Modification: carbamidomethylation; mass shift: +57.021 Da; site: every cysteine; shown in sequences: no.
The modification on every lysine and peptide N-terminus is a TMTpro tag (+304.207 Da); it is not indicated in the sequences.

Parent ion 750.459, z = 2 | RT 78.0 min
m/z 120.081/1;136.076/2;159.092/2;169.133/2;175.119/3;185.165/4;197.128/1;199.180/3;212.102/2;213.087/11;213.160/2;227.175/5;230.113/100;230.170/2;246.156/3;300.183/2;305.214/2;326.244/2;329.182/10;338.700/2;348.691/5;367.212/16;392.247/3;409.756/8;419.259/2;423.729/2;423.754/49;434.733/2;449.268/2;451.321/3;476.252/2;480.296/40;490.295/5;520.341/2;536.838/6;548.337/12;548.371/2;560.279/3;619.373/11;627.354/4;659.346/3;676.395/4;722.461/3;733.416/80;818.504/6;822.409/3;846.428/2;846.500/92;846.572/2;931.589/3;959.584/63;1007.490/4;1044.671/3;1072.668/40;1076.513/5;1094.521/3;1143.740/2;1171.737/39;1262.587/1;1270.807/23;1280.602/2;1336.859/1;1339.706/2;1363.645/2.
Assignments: 169.133: internal-VP-CO | 185.165: internal-LV-CO | 197.128: internal-VP | 199.180: internal-IL-CO | 212.102: y2-H2O | 213.087: y2-NH3 | 213.160: internal-LV | 227.175: internal-IL | 230.113: y2 | 305.214: whole tag | 326.244: internal-LLV | 329.182: y3 | 392.247: b1 | 449.268: b2 | 520.341: a3 | 548.337: b3 | 619.373: b4 | 676.395: b5 | 733.416: b6 | 818.504: a7 | 846.500: b7 | 931.589: a8 | 959.584: b8 | 1044.671: a9 | 1072.668: b9 | 1143.740: a10 | 1171.737: b10 | 1270.807: b11
Assignment: SGVAGGILLVVPN (confident, 99%)
Theoretical neutral mass: 1498.9044 Da
Intensity explained: 73%
From protein: Glutaminase kidney isoform, mitochondrial (Gls, D3Z7P3)
Position in protein: 487-499
Organism: Mus musculus
Measured neutral mass: 1498.903 Da
Cleavage: one end was not made by the enzyme

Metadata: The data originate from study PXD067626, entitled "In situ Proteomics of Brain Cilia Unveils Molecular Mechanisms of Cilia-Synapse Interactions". This sample is of Mus musculus origin. Sample details: extract: streptavidin-enriched biotinylated proteins; fraction: fraction 9. Protease for the digest: trypsin. Fragmentation was carried out by HCD.